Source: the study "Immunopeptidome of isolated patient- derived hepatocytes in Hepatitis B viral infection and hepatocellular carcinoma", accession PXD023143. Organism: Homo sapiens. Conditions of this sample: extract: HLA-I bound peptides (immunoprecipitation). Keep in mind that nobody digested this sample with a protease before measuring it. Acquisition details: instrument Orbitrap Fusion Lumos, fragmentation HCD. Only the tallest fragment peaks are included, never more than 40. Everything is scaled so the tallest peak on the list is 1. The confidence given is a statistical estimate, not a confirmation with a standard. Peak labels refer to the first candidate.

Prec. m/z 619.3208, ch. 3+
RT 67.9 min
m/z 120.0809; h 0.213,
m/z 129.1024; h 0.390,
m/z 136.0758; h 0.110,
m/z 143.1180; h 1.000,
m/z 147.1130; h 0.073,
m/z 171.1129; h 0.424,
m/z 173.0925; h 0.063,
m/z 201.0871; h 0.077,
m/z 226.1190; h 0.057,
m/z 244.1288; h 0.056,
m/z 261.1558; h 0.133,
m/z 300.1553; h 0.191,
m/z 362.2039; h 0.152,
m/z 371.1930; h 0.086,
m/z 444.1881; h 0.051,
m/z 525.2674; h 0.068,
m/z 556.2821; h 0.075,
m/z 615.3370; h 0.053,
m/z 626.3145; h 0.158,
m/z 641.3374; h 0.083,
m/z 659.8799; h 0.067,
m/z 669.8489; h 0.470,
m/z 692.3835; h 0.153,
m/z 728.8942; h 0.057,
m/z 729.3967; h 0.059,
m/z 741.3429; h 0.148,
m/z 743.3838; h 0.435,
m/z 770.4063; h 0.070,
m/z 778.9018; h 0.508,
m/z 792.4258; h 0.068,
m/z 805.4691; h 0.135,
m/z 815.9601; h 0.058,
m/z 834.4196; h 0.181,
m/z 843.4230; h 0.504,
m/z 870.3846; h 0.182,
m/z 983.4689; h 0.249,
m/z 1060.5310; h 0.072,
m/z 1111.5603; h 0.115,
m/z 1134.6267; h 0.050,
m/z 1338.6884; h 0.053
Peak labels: 147.1130: y1, 261.1558: y2, 362.2039: y3, 525.2674: y4, 626.3145: y5, 741.3429: y6, 870.3846: y7, 983.4689: y8, 1111.5603: y9, 556.2821: y9²⁺, 641.3374: y11²⁺, 1338.6884: y12, 669.8489: y12²⁺, 743.3838: y13²⁺, 778.9018: y14²⁺, 843.4230: y15²⁺, 171.1129: b2, 300.1553: b3, 371.1930: b4, 129.1024: y1-H2O, 244.1288: y2-NH3, 173.0925: y3-NH3²⁺, 834.4196: y15-H2O²⁺, 143.1180: a2, 201.0871: EA internal, 120.0809: immonium F, 136.0758: immonium Y
Assignment: GLEAFGGLKLEDTYTNK
Probability: 99%
Modifications: none | Bonds covered: 14 of 16 | Protein's organism: Homo sapiens | Residues the ladder does not order: G1-L2, G7-L8